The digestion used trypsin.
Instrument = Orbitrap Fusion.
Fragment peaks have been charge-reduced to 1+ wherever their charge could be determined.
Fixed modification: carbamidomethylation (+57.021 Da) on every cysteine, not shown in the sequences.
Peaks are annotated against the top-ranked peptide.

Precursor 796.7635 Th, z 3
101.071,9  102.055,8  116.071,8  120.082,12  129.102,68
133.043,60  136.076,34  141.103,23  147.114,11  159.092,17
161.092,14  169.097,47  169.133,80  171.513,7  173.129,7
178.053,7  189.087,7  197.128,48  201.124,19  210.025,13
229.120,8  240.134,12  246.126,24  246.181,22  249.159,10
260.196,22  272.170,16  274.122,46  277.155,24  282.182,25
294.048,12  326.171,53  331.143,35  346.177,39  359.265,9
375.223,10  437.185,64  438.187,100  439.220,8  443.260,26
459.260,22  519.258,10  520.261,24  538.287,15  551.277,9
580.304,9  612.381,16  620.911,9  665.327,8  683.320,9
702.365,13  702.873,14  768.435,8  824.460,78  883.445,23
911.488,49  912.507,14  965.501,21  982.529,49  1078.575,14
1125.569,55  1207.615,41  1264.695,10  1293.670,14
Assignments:
- y2 +PR, 272.170
- y6, 612.381
- y8 +PD, 824.460
- y9 +S, 911.488
- y10 +A, 982.529
- b5, 443.260
- b8 +PEV, 768.435
- b9 +D, 883.445
- b11 +LE, 1125.569
- b13 +PA, 1293.670
- y10-17, 965.501
- y11-17, 1078.575
- b2-17, 169.097
- b3-17, 240.134
- b7-18^2, 326.171
- int. PAL, 282.182
- int. PEVDLE, 683.320
- immonium E, 102.055
Match: KGASVPEVDLEPALASPDAAVVPR, 0.90
Mods: none
Chemical formula: C105H174N28O35
Monoisotopic mass: 2387.2696 Da
Mass error: -0.4 ppm
Backbone bonds with an ion: 10 of 23
Neutral mass: 2387.269 Da